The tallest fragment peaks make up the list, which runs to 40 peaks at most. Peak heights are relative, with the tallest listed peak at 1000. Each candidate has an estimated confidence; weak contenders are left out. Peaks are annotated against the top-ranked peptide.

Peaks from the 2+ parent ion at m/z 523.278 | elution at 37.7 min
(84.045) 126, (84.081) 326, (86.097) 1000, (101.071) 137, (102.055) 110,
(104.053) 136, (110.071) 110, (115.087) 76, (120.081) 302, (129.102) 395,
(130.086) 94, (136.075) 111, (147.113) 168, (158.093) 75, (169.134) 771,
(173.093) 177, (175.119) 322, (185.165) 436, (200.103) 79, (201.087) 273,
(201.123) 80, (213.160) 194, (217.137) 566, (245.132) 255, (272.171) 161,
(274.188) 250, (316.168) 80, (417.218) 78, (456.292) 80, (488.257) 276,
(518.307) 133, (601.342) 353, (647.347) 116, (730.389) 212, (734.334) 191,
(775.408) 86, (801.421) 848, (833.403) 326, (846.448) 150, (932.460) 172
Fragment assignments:
- E-H2O immonium, 84.05
- L/I immonium, 86.10
- E immonium, 102.06
- y1-NH3, 158.09
- y1, 175.12
- a2, 185.17
- b2, 213.16
- y2, 274.19
- y6, 734.33
- y7, 833.40
Suggested sequence: LVVTEDDVR (99%)
Modifications: none | Calculated monoisotopic mass: 1044.5451 Da | Bond coverage: 4 of 8 | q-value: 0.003 | From protein: Selenide, water dikinase (DPMN_121294, A0A9D4GMZ0) | Taxon: Dreissena polymorpha | Residues the ladder does not order: L1-V2, T4-D7

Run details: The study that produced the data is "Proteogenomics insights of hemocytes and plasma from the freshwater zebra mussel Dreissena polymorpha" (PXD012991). Sample source (organism): Dreissena polymorpha. Digestion enzyme: trypsin. Mass spectrometer used: Q Exactive.